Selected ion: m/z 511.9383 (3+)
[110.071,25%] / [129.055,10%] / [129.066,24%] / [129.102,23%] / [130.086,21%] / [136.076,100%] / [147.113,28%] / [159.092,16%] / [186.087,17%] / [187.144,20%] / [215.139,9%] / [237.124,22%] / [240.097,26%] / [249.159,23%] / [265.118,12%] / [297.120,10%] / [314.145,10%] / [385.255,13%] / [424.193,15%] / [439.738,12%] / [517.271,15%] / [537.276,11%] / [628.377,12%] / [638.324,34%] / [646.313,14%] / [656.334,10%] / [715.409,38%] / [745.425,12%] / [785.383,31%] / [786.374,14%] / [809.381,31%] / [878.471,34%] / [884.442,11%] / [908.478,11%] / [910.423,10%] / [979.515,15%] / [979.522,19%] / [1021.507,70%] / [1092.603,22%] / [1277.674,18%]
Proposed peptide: QQGQITYSDPIRK
Probability correct: 99%
Modifications: none
Molecular formula: C66H108N20O22
Theoretical neutral mass: 1532.7947 Da
Cleavages seen: 8 of 12
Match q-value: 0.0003
Source protein: Phosphatidylethanolamine-binding protein 1 (NEMVEDRAFT_v1g127212, A7SQ87)
Organism: Nematostella vectensis
Residues whose order the peaks leave open: D9-R12
Labelled peaks: 147.11 = y1 | 628.38 = y5 | 715.41 = y6 | 878.47 = y7 | 439.74 = y7^2+ | 979.52 = y8 | 1092.60 = y9 | 1277.67 = y11 | 314.15 = b3 | 656.33 = b6 | 129.10 = y1-18 | 130.09 = y1-17 | 240.10 = b2-17 | 297.12 = b3-17 | 424.19 = b4-18 | 537.28 = b5-18 | 638.32 = b6-18 | 186.09 = int. QG | 187.14 = int. IT-28 | 215.14 = int. IT | 237.12 = int. TY-28 | 265.12 = int. TY | 136.08 = Imm-Y

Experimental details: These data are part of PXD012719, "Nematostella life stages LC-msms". Material from Nematostella vectensis was analysed. Proteolysis: trypsin. Spectrometer: Q Exactive. Peaks come from MaxQuant's processed lists, in which most multiply charged fragments are given as 1+.